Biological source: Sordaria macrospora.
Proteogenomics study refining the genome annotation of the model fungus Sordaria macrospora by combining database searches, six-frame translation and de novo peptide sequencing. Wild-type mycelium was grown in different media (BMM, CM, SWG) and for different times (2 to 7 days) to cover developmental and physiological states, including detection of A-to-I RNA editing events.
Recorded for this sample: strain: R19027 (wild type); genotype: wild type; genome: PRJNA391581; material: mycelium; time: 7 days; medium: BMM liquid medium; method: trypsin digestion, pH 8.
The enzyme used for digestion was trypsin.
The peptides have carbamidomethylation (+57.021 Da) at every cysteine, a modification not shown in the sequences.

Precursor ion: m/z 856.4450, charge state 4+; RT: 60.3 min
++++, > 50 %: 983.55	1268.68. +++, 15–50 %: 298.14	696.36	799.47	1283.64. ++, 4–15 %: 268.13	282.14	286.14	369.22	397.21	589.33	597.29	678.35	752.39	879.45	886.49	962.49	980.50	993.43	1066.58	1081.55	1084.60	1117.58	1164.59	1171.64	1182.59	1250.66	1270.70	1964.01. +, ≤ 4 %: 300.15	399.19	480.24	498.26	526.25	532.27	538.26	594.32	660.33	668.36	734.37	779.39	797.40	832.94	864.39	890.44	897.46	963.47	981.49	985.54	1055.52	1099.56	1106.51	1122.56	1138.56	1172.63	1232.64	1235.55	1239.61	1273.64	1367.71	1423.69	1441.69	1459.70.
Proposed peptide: ASPPNATITTTTTTTPTTPEAVPSTPSPISQQVK (good, 90%)
PTMs: none | Theoretical neutral mass: 3421.7464 Da | Precursor mass error: +1.3 ppm | Matched intensity: 68% | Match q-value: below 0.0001 | Protein's organism: Sordaria macrospora | Precursor neutral mass: 3421.751 Da | Residues whose order the peaks leave open: A1-A6, T7-I8, P16-T18, P19-V22, P28-I29, S30-K34
Identified fragments: y5 at 589.33, y7 at 799.47, y8 at 886.49, y9 at 983.55, y10 at 1084.60, y11 at 1171.64, y12 at 1268.68, y16^2 at 832.94, y19 at 1964.01, b6 at 538.26, b8 at 752.39, b11 at 1055.52, b15 at 1459.70, y10-H2O at 1066.58, y12-H2O at 1250.66, b8-H2O at 734.37, b12-H2O at 1138.56, b13-H2O at 1239.61, PST-H2O internal at 268.13, SPP internal at 282.14, PST internal at 286.14, PEA internal at 298.14, TTP internal at 300.15, PTTP internal at 397.21, TPEA internal at 399.19, PTTPE internal at 526.25, PPNATI internal at 594.32, PTTPEA internal at 597.29